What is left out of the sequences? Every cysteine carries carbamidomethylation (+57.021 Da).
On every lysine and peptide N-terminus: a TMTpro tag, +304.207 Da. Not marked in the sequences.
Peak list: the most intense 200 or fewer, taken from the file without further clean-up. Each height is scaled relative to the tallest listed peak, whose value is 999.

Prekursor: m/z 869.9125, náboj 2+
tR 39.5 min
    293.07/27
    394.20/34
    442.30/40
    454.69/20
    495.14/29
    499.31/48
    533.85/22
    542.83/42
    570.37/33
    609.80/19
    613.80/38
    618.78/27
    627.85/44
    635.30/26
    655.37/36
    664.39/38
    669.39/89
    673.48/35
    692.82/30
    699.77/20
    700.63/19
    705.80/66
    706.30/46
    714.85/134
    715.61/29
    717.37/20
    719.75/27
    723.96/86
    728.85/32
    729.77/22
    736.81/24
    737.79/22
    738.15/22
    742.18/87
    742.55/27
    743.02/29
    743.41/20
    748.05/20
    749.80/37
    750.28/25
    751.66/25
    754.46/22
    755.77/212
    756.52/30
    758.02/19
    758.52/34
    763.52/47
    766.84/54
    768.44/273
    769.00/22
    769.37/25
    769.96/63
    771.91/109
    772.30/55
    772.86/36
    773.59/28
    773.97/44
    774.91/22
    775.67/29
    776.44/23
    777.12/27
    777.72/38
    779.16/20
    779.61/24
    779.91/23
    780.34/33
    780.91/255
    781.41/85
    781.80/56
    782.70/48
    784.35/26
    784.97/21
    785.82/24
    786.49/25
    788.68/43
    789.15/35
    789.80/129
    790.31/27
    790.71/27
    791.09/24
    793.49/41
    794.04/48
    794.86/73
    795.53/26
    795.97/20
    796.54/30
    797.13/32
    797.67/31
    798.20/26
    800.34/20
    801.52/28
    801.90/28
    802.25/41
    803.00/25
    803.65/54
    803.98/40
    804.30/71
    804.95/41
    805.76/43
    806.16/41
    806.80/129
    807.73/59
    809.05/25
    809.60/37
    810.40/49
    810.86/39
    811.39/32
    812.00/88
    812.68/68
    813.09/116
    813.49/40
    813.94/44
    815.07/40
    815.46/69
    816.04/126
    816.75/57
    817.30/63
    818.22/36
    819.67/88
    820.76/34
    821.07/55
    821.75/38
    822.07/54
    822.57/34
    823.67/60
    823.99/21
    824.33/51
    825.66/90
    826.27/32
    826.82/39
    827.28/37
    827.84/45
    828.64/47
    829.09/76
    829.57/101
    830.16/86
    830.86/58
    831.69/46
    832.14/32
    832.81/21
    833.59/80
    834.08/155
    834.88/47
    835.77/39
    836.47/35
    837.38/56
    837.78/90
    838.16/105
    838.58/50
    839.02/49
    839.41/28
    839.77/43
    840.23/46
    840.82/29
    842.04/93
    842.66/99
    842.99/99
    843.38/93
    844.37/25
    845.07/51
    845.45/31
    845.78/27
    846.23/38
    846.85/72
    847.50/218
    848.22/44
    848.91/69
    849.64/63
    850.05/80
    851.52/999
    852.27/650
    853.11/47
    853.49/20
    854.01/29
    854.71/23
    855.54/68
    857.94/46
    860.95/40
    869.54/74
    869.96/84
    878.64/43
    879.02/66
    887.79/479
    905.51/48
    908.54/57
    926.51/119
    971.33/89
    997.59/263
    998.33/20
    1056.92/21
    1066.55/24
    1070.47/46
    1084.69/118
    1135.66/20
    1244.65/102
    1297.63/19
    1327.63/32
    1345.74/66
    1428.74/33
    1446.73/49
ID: HQVVSAASCTTNC
Confidence: 99%
Other candidates: n/a
Elemental formula: C63[13C]7H116N20[15N]2O25S2; Theoretical neutral mass: 1737.8099 Da; Bonds covered: 12 of 12; Source protein: NAD-dependent glyceraldehyde-3-phosphate dehydrogenase (KY5_7208, A0A291QL37); Residues: 147-159; Precursor neutral mass: 1737.810 Da; Termini: one end was not made by the enzyme; Order not shown by the fragments: none
Fragment ions: y2 = 293.07; y3 = 394.20; y4 = 495.14; y6 = 742.18; y9 = 971.33; y10 = 1070.47; b1 = 442.30; b2 = 570.37; b3 = 669.39; b4 = 768.44; b5 = 855.54; b6 = 926.51; b7 = 997.59; b8 = 1084.69; b9 = 1244.65; b10 = 1345.74; b11 = 1446.73; b11++ = 723.96; b12++ = 780.91; b6-H2O = 908.54; b8-H2O = 1066.55; b10-H2O = 1327.63; b11-H2O = 1428.74

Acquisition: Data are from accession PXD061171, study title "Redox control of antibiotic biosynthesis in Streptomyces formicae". The sample comes from Streptomyces formicae. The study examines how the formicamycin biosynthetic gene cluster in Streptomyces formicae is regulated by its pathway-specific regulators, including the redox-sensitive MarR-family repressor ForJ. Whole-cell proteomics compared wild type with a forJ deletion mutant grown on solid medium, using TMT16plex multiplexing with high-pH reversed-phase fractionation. The sample: material: whole-cell biomass; medium: SFM agar; time: 5 days growth. The protease used was trypsin. Instrument: Orbitrap Eclipse, CID. MS2 resolution: low (0.5 m/z tolerance).